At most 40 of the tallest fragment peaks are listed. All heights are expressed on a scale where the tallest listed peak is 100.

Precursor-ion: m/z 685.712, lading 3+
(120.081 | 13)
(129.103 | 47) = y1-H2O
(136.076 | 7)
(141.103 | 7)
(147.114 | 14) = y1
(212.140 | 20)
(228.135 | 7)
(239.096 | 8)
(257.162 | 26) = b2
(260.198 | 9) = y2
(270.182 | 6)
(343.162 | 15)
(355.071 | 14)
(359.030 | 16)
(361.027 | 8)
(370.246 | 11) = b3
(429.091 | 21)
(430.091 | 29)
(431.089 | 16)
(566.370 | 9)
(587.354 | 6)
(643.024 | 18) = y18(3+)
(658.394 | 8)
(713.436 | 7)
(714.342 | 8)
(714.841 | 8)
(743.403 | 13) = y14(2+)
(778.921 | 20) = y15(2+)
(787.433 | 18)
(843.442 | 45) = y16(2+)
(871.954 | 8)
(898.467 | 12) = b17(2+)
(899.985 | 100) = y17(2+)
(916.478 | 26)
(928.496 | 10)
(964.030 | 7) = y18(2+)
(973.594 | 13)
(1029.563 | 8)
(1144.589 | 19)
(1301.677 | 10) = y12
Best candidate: (+57.02)-AKLEAAIAEAEDRGELALK (0.35)

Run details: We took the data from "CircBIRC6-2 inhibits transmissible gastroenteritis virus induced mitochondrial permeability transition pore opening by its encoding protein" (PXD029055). The sample analysed here came from Sus scrofa domesticus. Recorded for this sample: strain: IPEC-J2; material: cells; genotype: overexpression of Flag-BIRC6-236aa; treatment: TGEV infection; dose: 1 MOI; time: 12 h after infection; extract: anti-Flag immunoprecipitate. Proteolysis: trypsin. Setup: Orbitrap Fusion Lumos, HCD.